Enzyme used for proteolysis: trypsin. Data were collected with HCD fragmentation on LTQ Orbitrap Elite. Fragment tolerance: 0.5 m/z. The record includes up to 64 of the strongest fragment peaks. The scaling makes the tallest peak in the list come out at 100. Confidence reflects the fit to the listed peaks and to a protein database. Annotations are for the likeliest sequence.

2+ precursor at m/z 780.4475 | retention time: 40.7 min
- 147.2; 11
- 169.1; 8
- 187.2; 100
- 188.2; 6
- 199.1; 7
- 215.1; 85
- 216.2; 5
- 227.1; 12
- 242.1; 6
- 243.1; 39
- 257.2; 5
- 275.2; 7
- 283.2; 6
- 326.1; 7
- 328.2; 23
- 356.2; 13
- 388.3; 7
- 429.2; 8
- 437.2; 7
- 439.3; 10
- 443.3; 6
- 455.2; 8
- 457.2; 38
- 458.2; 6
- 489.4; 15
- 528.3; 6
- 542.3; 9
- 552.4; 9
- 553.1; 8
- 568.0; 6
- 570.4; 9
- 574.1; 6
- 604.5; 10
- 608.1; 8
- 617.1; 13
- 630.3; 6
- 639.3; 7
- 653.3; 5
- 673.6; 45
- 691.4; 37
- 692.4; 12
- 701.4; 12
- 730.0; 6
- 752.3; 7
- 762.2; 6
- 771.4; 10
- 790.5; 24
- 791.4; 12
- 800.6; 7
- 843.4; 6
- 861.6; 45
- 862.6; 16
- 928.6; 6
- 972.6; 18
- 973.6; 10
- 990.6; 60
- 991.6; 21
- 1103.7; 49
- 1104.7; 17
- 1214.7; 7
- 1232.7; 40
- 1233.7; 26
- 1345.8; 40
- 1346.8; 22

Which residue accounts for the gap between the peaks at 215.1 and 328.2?
Observed difference: 113.1. Matching residue: leucine or isoleucine (L/I). Residue mass: 113.1.

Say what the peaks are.
147.2 y1+ +K, 275.2 y2+ +K, 388.3 y3+ +L, 489.4 y4+ +T, 604.5 y5+ +D, 691.4 y6+ +S, 790.5 y7+ +V, 861.6 y8+ +A, 990.6 y9+ +E, 1103.7 y10+ +L, 1232.7 y11+ +E, 617.1 y11++, 1345.8 y12+ +I, 673.6 y12++, 730.0 y13++ +I, 215.1 b2+ +TI, 328.2 b3+ +I, 457.2 b4+ +E, 570.4 b5+ +L, 257.2 y2-H2O+, 972.6 y9-H2O+, 1214.7 y11-H2O+, 439.3 b4-H2O+, 752.3 b7-H2O+, 187.2 a2+, 429.2 a4+, 542.3 a5+, 928.6 a9+, 552.4 b5-H2O+ or y10++, 771.4 p-H2O++, 458.2 b4+ 13C, 692.4 y6+ 13C, 791.4 y7+ 13C, 862.6 y8+ 13C, 973.6 y9-H2O+ 13C, 991.6 y9+ 13C, 1104.7 y10+ 13C, 1233.7 y11+ 13C, 1346.8 y12+ 13C

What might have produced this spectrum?
#1 TIIELEAVSDTLKK	very strong

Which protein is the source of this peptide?
Extracellular solute-binding protein family 1 (Ccel_1133, B8HZZ0, Ruminiclostridium cellulolyticum), residues 193 to 206.

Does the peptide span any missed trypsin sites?
The chain stayed uncut after K13, which makes 1.